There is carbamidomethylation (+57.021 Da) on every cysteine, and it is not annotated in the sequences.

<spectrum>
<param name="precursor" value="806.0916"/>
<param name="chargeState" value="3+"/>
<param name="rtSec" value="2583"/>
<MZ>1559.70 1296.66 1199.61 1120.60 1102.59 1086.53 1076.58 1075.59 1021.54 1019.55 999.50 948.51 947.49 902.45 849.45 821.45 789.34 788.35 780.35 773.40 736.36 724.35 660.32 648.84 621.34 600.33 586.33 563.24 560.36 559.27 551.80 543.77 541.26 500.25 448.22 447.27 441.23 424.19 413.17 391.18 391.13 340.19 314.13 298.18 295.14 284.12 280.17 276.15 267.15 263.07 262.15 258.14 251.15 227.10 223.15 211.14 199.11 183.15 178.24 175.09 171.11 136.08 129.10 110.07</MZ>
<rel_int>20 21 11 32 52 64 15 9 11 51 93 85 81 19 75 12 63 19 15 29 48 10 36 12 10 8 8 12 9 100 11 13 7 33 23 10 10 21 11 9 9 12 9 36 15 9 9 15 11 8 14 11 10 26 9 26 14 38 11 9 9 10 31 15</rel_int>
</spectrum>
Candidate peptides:
* VAEALHDIVATPISPELTPADEK [99%]
PTMs: none | Monoisotopic mass: 2415.2533 Da | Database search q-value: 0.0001 | Order not fixed by the main ion series: V1-A2, E3-H6, P19-A20, E22-K23
Peak annotations: imm. H (110.07), y1-18 (129.10), b2 (171.11), int PI-28 (183.15), int TP (199.11), int PI (211.14), int LH-28 (223.15), int PE (227.10), int LH (251.15), y2-18 (258.14), y2 (276.15), int PIS-18 (280.17), int PAD (284.12), int PIS (298.18), int SPE (314.13), int PEL (340.19), y3 (391.18), int PADE (413.17), int PELT (441.23), y9^2+ (500.25), y5-18 (541.26), y10^2+ (543.77), b11-18^2+ (551.80), y5 (559.27), b12-18^2+ (600.33), b6 (621.34), y12^2+ (648.84), y6 (660.32), b7 (736.36), y7 (773.40), a8 (821.45), b8 (849.45), y8 (902.45), b9 (948.51), y9 (999.50), b10 (1019.55), y10 (1086.53), b11-18 (1102.59), b11 (1120.60), y11 (1199.61), y12 (1296.66)

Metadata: The sample derives from Prevotella intermedia ATCC 25611 = DSM 20706. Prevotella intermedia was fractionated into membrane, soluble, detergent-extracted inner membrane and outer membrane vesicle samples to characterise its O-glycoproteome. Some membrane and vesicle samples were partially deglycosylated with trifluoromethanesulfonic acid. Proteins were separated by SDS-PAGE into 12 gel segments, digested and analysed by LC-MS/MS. The sample: strain: ATCC 25611. Digestion was done with trypsin. Which instrument? Orbitrap Fusion Lumos.